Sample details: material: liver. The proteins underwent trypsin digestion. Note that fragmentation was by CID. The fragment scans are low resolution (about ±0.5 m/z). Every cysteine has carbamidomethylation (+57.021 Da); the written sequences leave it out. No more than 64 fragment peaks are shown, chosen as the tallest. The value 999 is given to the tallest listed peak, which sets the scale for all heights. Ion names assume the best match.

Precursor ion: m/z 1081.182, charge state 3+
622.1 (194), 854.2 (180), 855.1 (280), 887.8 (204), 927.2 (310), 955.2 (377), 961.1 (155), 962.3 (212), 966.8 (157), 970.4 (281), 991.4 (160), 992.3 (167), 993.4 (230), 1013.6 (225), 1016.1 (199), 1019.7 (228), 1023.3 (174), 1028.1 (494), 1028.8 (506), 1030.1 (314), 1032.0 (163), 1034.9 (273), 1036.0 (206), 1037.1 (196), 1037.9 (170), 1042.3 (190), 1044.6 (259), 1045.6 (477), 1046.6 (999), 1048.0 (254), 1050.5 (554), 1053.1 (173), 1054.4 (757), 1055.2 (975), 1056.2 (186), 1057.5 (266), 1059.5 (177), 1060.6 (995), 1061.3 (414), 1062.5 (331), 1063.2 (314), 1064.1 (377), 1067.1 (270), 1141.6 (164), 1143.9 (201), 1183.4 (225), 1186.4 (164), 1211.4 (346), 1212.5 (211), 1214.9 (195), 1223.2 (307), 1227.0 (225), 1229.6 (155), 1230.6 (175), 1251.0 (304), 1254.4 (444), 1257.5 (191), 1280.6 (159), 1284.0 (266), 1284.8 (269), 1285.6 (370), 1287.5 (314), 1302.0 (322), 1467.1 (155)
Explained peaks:
1054.4	y9
955.2	y8
1030.1	b19(2+)
1287.5	y23(2+)
1183.4	y10
622.1	y5
854.2	y7
1032.0	y18(2+)
1229.6	y22(2+)
Rank 1: VIITEIDPINALQAAM[Oxidation]EGYEVTTMDEACK
Match confidence: 0.90
Runners-up: none
Molecular formula: C138H225N33O50S3; Theoretical neutral mass: 3240.5240 Da; Explained intensity: 14%; Bond coverage: 8 of 28; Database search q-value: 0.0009; Residues whose order the peaks leave open: V1-I6, P8-A11, L12-Y19, T23-M24, D25-K29